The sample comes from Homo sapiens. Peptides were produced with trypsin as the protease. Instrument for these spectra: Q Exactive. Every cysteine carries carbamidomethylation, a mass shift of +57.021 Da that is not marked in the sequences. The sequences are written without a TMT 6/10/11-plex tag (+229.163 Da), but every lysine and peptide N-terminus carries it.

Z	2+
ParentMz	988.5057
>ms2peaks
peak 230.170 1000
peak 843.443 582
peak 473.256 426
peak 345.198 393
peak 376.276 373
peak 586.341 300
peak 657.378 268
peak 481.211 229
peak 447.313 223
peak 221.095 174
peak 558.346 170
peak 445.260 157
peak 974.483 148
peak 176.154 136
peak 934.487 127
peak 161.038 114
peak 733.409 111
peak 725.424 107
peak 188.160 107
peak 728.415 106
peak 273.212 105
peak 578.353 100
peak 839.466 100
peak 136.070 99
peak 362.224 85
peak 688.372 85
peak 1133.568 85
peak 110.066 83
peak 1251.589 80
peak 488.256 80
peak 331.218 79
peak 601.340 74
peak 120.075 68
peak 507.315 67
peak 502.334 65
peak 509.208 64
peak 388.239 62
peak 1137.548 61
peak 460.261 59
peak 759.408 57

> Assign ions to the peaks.
230.170 intact tag, 345.198 b(1), 376.276 y(1), 445.260 a(2), 447.313 y(2), 473.256 b(2), 558.346 a(3), 578.353 y(3), 586.341 b(3), 657.378 b(4), 725.424 y(4), 728.415 b(5), 839.466 y(5), 843.443 b(6), 974.483 b(7), 1133.568 y(7), 1137.548 b(8), 1251.589 b(9)

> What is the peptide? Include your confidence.
#1 DQLAADMYNFMAK | 0.99

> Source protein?
Rho GTPase-activating protein 17 (ARHGAP17, Q68EM7), residues 192 to 204.

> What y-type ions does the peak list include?
y1, y2, y3, y4, y5 and y7.